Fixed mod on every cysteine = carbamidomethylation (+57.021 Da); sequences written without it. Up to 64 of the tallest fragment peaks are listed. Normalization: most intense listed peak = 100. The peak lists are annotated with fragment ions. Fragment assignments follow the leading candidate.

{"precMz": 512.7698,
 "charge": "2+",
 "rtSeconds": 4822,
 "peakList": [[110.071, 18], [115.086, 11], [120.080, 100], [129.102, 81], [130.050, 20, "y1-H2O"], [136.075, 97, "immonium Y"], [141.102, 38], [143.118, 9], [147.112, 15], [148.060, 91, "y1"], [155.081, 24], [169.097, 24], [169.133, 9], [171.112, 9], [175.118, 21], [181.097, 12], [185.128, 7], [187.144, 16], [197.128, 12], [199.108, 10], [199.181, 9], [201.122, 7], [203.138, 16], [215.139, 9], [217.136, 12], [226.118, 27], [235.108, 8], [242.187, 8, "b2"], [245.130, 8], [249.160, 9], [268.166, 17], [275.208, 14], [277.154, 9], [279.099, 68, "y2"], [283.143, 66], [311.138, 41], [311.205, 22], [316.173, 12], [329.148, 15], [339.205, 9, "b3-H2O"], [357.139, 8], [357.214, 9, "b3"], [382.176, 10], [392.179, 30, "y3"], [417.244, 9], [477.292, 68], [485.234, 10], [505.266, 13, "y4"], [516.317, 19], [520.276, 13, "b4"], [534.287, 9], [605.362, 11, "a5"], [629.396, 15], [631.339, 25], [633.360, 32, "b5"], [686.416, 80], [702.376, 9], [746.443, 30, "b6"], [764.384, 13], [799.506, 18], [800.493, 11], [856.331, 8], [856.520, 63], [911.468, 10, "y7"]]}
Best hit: IKDYLLME
Match confidence: near certain
PTMs: none | Precursor error: -5.9 ppm | Intensity explained: 29% | Measured neutral mass: 1023.525 Da

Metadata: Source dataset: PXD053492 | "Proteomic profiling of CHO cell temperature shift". The analysed material came from Cricetulus griseus. Sample conditions: strain: CHO-K1 (monoclonal antibody producing); material: cells; medium: SFM-II; treatment: temperature shift to 31 °C. Cleaved with trypsin. Which instrument and fragmentation? Orbitrap Eclipse and HCD.